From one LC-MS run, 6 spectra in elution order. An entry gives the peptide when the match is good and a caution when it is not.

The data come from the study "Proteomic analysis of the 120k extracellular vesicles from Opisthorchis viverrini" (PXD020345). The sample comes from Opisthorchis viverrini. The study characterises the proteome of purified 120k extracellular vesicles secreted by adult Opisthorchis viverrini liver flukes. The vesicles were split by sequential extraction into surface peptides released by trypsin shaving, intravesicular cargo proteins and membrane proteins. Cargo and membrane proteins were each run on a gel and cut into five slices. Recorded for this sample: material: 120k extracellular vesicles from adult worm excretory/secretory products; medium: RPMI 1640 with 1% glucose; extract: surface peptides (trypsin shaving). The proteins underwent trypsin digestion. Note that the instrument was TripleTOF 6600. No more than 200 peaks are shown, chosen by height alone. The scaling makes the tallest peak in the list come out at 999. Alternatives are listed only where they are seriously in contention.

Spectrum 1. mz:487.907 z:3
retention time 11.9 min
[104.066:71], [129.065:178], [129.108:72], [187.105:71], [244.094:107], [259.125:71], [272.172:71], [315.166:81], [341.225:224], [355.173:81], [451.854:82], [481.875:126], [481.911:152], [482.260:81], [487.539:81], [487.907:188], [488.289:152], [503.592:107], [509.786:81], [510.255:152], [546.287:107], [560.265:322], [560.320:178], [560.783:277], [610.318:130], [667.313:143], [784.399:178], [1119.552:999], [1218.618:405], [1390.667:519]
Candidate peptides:
  AGDVTYADAHKSAR, probability 90%
Modifications: none
Annotation: {"129.065": "b2", "244.094": "b3", "487.907": "prec(3+)", "784.399": "y7", "1119.552": "y10", "1218.618": "y11", "1390.667": "y13"}

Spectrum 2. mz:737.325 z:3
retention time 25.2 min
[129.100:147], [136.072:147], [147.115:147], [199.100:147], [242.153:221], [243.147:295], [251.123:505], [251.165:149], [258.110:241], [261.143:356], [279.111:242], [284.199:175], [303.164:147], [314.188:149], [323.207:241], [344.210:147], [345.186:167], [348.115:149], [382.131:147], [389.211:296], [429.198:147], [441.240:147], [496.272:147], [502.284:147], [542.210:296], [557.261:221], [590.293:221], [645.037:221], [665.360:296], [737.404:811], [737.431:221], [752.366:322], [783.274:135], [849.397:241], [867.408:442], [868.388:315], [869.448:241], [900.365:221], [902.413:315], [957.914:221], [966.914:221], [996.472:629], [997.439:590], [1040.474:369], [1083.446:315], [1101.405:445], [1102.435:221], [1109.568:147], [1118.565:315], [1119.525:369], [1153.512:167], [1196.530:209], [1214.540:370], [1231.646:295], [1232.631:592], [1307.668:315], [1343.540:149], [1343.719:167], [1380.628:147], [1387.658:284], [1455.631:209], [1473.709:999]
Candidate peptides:
  MFQEDHDPTIEDSYIQNK, probability 99%
Modifications: none
Annotation: {"147.115": "y1", "243.147": "y2-H2O", "251.123": "a2", "279.111": "b2", "389.211": "y3", "542.210": "b9-H2O(2+)", "665.360": "y5", "849.397": "y7-H2O", "867.408": "y7", "902.413": "y15(2+)", "957.914": "y16-NH3(2+)", "966.914": "b16-NH3(2+)", "996.472": "y8", "1109.568": "y9", "1196.530": "b10-H2O", "1214.540": "b10", "1307.668": "y11", "1343.540": "b11"}

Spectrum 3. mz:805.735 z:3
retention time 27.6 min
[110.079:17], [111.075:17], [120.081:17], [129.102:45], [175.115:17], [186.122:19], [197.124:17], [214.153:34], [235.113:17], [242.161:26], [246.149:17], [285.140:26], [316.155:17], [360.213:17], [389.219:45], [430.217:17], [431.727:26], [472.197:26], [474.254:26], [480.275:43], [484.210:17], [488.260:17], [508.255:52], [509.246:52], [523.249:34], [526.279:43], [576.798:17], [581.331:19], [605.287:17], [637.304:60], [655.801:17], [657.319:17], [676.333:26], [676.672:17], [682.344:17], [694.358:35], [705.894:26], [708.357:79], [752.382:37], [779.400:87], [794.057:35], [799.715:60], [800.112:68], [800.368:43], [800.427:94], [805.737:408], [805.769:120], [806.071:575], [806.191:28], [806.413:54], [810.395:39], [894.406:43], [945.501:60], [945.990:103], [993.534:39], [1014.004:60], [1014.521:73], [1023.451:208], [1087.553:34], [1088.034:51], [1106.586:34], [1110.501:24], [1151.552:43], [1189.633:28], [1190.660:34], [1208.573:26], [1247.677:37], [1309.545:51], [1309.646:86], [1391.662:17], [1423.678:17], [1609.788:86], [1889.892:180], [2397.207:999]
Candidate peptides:
  QLFHPEQLITGKEDAANNYAR, probability 70%
  QLFHPEQIITGKEDAANNYAR, probability 30%
The sequence fits with Ile and with Leu.
Annotation, taking the likeliest candidate: {"120.081": "immonium F", "214.153": "a2", "389.219": "b3", "488.260": "b8-H2O(2+)", "509.246": "b4-NH3", "526.279": "b4", "581.331": "internal-PEQLI", "637.304": "y5", "708.357": "y6", "752.382": "b6", "805.737": "prec(3+)", "806.071": "prec(3+) isotope", "810.395": "b14-NH3(2+)", "894.406": "y8", "993.534": "b8", "1014.004": "y18(2+)", "1023.451": "y9", "1087.553": "y19(2+)", "1106.586": "b9", "1151.552": "y10", "1189.633": "b10-H2O", "1208.573": "y11"}

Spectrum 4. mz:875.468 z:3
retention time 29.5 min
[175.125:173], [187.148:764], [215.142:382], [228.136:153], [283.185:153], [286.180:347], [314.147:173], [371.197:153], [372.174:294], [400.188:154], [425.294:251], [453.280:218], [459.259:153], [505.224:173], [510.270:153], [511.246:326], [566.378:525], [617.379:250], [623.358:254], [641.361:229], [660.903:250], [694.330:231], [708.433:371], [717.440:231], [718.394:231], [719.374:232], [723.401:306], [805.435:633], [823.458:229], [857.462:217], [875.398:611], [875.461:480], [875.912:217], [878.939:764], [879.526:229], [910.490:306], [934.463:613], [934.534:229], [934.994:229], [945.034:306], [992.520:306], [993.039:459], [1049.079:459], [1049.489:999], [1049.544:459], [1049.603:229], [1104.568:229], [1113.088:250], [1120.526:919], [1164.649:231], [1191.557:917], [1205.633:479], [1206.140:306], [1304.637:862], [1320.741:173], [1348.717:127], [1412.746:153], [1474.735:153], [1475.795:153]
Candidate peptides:
  TIANQIVQPGKGILAADESTGTIGNR, probability 99%
Modifications: none
Annotation: {"215.142": "b2", "228.136": "internal-VQ", "286.180": "b3", "314.147": "internal-ANQ", "453.280": "internal-PGKGI", "459.259": "y4", "510.270": "b5-H2O", "511.246": "b5-NH3", "623.358": "b6-H2O", "641.361": "b6", "708.433": "b14-H2O(2+)", "717.440": "b14(2+)", "718.394": "y7", "723.401": "b7-NH3", "910.490": "b18(2+)", "934.463": "y9", "992.520": "y20(2+)", "1049.079": "y21(2+)", "1049.489": "y10", "1104.568": "y22-NH3(2+)", "1113.088": "y22(2+)", "1120.526": "y11", "1191.557": "y12", "1205.633": "y24(2+)", "1206.140": "y24(2+) isotope", "1304.637": "y13", "1320.741": "b13", "1474.735": "y15"}

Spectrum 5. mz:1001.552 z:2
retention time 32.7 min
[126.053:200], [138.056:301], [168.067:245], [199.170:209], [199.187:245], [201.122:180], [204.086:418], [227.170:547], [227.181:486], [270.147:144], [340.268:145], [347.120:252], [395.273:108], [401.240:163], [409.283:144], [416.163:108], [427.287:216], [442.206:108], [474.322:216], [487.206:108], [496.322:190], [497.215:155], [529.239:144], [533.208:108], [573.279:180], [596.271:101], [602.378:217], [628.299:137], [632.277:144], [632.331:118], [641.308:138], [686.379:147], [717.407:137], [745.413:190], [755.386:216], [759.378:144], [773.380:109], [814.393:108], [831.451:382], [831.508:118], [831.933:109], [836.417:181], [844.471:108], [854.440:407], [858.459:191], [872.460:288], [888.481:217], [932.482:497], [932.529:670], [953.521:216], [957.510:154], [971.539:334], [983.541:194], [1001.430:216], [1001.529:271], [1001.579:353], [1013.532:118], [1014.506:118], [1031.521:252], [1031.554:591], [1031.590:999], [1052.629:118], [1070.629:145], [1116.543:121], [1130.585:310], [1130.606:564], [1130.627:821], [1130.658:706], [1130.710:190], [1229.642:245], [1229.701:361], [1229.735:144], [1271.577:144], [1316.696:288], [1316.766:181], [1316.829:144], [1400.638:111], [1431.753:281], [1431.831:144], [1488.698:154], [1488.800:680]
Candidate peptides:
  ILLSSGDSVVVTNDGATILK, probability 99%
Modifications: none
Annotation: {"227.170": "b2", "347.120": "internal-SSGD", "409.283": "b4-H2O", "427.287": "b4", "474.322": "y4", "496.322": "b5-H2O", "602.378": "y6", "686.379": "b7", "717.407": "y7", "755.386": "b8-H2O", "831.451": "y8", "831.933": "y17(2+)", "844.471": "a9", "854.440": "b9-H2O", "872.460": "b9", "888.481": "y18(2+)", "932.482": "y9", "953.521": "b10-H2O", "971.539": "b10", "1031.590": "y10", "1070.629": "b11", "1130.627": "y11", "1229.701": "y12", "1316.766": "y13", "1431.753": "y14", "1488.800": "y15"}

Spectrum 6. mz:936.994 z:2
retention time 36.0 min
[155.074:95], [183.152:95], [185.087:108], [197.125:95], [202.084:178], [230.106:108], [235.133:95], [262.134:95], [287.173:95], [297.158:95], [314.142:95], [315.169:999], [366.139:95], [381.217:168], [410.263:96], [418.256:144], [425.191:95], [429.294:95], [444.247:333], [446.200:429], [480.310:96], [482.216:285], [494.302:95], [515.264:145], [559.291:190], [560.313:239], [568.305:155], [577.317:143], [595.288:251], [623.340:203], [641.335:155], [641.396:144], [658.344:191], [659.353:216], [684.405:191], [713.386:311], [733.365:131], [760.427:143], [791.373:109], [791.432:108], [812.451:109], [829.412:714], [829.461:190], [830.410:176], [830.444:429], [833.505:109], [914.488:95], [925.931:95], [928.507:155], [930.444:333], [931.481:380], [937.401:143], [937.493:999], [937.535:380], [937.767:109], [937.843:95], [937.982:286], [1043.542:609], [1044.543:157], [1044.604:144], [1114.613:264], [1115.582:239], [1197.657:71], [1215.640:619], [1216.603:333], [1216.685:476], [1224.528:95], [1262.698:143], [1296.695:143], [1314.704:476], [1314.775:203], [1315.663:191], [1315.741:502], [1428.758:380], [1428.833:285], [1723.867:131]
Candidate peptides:
  NSLMLVTALTPHIGYDK, probability 99%
Modifications: none
Annotation: {"202.084": "b2", "287.173": "a3", "297.158": "b3-H2O", "315.169": "b3", "446.200": "b4", "482.216": "y4", "559.291": "b5", "641.335": "b6-NH3", "829.412": "y7", "830.410": "y7 isotope", "830.444": "b8", "1043.542": "y9", "1044.543": "y9 isotope", "1215.640": "y11", "1296.695": "y12-H2O", "1314.704": "y12"}